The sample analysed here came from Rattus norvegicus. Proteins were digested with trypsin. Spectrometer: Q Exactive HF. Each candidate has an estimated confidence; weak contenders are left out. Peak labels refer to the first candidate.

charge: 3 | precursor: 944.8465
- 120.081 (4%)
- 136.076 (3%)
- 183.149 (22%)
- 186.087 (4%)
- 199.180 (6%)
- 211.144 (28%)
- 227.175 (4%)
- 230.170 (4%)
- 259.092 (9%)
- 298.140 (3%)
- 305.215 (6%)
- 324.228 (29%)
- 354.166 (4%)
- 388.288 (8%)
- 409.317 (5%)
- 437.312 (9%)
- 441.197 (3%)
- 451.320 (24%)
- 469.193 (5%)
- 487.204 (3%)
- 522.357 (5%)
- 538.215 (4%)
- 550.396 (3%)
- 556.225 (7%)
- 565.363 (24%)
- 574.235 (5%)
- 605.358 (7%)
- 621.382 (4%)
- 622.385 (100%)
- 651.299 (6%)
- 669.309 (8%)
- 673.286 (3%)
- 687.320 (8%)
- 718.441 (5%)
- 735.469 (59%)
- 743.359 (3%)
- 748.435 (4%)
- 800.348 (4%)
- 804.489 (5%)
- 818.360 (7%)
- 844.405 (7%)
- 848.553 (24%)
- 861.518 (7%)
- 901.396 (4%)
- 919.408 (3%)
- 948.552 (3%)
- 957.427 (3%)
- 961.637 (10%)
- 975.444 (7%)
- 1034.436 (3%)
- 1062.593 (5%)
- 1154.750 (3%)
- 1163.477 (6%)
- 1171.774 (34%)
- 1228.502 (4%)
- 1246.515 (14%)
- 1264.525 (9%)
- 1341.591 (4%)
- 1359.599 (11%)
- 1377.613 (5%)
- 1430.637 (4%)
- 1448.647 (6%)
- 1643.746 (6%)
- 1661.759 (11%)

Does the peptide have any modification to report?
Yes, the peptide bears a TMTpro tag on K23.

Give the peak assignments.
  183.149 internal PI-CO
  186.087 internal AN
  199.180 internal IL-CO
  211.144 internal PI
  227.175 internal IL
  259.092 b2
  305.215 intact tag
  324.228 internal PIL
  354.166 b3-H2O
  437.312 internal PILI
  451.320 y1
  469.193 b4-H2O
  487.204 b4
  550.396 internal PILIL
  556.225 b5-H2O
  565.363 y2
  574.235 b5
  605.358 y3-NH3
  622.385 y3
  669.309 b6-H2O
  687.320 b6
  718.441 y4-NH3
  735.469 y4
  800.348 b7-H2O
  818.360 b7
  848.553 y5
  901.396 b8-H2O
  919.408 b8
  948.552 y15-H2O^2
  961.637 y6
  1034.436 b9
  1154.750 y8-NH3
  1163.477 b10
  1171.774 y8
  1246.515 b11-H2O
  1264.525 b11
  1359.599 b12-H2O
  1377.613 b12
  1430.637 b13-H2O
  1448.647 b13
  1643.746 b15-H2O
  1661.759 b15

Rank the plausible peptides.
EELDSLMTDETIANVPILILGNK[+304.2071]
Estimated confidence: 99%

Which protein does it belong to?
Small COPII coat GTPase SAR1B (Sar1b, Q5HZY2), residues 113 to 135.